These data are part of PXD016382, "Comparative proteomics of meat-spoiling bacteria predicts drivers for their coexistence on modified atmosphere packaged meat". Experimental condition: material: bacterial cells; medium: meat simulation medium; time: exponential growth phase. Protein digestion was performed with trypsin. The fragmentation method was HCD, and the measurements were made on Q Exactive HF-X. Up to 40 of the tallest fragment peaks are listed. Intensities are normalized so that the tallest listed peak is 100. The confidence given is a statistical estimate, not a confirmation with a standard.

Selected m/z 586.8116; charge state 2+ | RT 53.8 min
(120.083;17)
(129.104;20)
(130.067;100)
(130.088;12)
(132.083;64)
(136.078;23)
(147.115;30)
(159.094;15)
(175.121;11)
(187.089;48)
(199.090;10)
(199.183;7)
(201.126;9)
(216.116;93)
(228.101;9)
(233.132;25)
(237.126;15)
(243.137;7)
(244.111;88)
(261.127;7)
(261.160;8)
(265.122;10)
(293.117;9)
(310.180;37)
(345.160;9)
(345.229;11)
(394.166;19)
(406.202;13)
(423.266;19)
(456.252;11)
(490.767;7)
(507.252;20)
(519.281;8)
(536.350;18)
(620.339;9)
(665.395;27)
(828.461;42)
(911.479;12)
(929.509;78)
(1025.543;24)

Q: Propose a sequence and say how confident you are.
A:
  GWTYELLYK (0.99)

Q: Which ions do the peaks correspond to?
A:
129.104: y1-18
130.088: y1-17
136.078: immonium Y
147.115: y1
159.094: immonium W
216.116: a2
237.126: internal TY-28
243.137: internal EL
244.111: b2
265.122: internal TY
293.117: internal YE
310.180: y2
345.160: b3
394.166: internal TYE
406.202: internal YEL
423.266: y3
456.252: y7-18^2
507.252: internal TYEL
536.350: y4
665.395: y5
828.461: y6
929.509: y7

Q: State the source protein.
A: Ribonucleoside-diphosphate reductase subunit beta (nrdF, A0A2R7ZUB4, Carnobacterium divergens), residues 221 to 229.

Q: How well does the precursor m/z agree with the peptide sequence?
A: That is an error of +14.7 ppm, since the calculated m/z is 586.8030.

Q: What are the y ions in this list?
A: y1, y2, y3, y4, y5, y6 and y7.

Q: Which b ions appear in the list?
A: b2 and b3.